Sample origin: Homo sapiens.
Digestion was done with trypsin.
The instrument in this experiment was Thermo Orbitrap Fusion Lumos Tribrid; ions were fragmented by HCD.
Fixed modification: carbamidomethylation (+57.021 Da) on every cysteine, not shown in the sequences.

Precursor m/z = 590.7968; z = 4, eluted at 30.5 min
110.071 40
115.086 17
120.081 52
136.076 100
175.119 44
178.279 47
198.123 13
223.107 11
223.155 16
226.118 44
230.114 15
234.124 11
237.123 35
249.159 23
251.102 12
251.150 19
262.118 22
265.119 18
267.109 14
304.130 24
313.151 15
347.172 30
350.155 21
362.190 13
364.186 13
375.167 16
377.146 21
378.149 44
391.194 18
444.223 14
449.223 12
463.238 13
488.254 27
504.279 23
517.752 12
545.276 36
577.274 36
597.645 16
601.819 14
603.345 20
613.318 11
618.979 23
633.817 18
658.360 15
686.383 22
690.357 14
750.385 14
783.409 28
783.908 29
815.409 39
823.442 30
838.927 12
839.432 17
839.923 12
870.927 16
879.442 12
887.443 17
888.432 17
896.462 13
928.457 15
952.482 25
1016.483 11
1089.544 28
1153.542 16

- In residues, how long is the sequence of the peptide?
  It has 20 residues.

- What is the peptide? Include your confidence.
  * AGTYLPQSYLIHEHM(ox)VITDR, 0.99

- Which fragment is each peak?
  136.076: Y immonium; 175.119: y(1); 110.071: H immonium; 815.409: y(13)(2+); 577.274: y(9)(2+); 545.276: y(9)-CH4SO(2+); 823.442: y(7)-CH4SO; 783.908: y(13)-CH4SO(2+)+i; 1089.544: y(9)-CH4SO; 783.409: y(13)-CH4SO(2+); 488.254: b(5)-H2O; 952.482: y(8)-CH4SO; 618.979: y(15)(3+); 504.279: y(4); 686.383: y(6)-CH4SO; 603.345: y(5); 633.817: y(10)(2+); 391.194: y(3); 887.443: y(7); 870.927: y(14)-NH3(2+); 375.167: b(4)-H2O; 1153.542: y(9); 230.114: b(3); 658.360: y(11)-CH4SO(2+); 313.151: PQS internal; 690.357: y(11)(2+); 444.223: y(7)(2+); 601.819: y(10)-CH4SO(2+); 750.385: y(6); 364.186: SYL internal; 879.442: y(14)(2+); 1016.483: y(8)

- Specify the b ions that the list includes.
  b3.

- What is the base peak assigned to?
  The peak at m/z 136.076 comes from Y immonium, that is, the immonium ion of tyrosine.

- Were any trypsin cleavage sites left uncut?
  No.

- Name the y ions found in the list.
  y1, y3, y4, y5, y6, y7, y8, y9, y10, y11, y13, y14 and y15.